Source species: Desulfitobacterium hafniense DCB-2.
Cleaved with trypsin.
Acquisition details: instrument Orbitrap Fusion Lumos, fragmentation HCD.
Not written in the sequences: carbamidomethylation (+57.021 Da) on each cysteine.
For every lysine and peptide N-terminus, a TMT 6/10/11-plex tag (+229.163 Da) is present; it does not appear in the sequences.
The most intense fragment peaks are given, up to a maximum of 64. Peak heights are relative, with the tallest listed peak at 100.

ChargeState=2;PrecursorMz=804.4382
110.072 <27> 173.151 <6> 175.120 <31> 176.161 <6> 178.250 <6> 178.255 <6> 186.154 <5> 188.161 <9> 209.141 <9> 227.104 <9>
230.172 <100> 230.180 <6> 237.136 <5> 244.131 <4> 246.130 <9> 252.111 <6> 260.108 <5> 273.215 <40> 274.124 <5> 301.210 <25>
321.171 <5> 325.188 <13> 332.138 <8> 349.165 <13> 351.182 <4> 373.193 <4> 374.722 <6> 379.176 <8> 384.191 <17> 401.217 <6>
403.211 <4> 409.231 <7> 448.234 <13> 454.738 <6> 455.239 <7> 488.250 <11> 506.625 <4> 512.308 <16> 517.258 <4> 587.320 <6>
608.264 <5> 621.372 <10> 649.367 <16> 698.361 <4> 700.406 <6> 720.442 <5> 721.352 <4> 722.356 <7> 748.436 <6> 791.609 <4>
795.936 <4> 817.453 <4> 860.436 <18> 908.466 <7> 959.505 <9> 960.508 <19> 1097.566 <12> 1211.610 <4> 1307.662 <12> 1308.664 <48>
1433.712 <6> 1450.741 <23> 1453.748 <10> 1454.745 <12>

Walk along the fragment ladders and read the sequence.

Precursor m/z = 804.4382, charge = 2+, neutral mass = 1606.862 Da.

Reading from the C-terminal end, the y series starts at water plus a proton (19.018):
y1 175.120: +156.102 = R
y3 401.217: +226.097 = possibly E + P (order not shown)
y4 488.250: +87.033 = S
y5 587.320: +99.070 = V
y6 700.406: +113.086 = L/I
y7 860.436: +160.030 = C(+57.02)
y8 959.505: +99.069 = V
y? 1307.662: +348.157 = a gap of unknown composition
Step from the final y ion to the whole peptide (MH+): 300.21 = A with the terminal +229.16

b ions read from the N-terminal end; the starting point is a proton (1.007):
b1 301.210: +300.203 = A with the terminal +229.16
b3 512.308: +211.098 = possibly N + P (order not shown)
b4 649.367: +137.059 = H
b5 748.436: +99.069 = V
b6 908.466: +160.030 = C(+57.02)

That gives A[gap 211.098]HVCLVS[gap 226.097]R; these steps do not settle the rest. Mass does not tell L from I, so L stands for either.

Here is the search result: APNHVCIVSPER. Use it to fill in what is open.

211.098 = PN (calculated 211.096)
226.097 = PE (calculated 226.095)
Its calculated mass is 1606.845 Da, and the precursor gives 1606.862.

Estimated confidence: 99%
Annotated peaks:
  110.07 imm. H
  175.12 y1
  230.17 tag ion
  273.22 a1
  301.21 b1
  349.17 PNH internal
  351.18 NHV internal
  373.19 VCI internal
  384.19 y3-17
  401.22 y3
  448.23 PNHV internal
  454.74 b6(2+)
  488.25 y4
  512.31 b3
  587.32 y5
  608.26 PNHVC internal
  621.37 a4
  649.37 b4
  700.41 y6
  720.44 a5
  721.35 PNHVCI internal
  748.44 b5
  860.44 y7
  908.47 b6
  959.51 y8
  1307.66 y11